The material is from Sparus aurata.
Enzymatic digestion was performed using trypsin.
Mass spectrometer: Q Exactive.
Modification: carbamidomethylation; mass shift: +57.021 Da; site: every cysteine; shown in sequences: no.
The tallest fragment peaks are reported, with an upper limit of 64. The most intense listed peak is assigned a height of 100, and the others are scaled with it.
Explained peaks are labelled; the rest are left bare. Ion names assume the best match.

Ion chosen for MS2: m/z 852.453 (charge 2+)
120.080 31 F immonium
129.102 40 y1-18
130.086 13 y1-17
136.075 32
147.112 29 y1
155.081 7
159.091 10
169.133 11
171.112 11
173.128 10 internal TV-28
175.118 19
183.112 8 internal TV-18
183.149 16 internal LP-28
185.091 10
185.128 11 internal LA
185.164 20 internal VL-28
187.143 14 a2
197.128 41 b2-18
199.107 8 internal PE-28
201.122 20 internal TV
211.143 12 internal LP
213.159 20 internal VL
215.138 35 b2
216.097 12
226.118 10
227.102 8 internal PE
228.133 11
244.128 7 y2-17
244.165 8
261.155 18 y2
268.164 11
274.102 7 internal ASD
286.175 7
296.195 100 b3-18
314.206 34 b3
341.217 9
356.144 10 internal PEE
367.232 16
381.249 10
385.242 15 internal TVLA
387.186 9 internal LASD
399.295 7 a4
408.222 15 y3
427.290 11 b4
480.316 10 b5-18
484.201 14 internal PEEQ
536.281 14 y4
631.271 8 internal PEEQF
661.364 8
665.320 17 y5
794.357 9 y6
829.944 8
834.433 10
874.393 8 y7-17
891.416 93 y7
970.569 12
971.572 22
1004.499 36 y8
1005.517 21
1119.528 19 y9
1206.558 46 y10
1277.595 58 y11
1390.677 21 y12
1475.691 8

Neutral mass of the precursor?
The neutral mass is 1702.891 Da, from (m/z − 1.00728) × 2.

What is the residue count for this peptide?
Length: 15 residues.

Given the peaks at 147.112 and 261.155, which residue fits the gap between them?
Taking the difference yields 114.043, in agreement with asparagine (N), residue mass 114.043.

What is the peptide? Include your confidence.
  LTVLASDLPEEQFNK | 0.90

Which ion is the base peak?
It is b3-18 at m/z 296.195: the first 3 residues (LTV), charge 1+ after loss of water.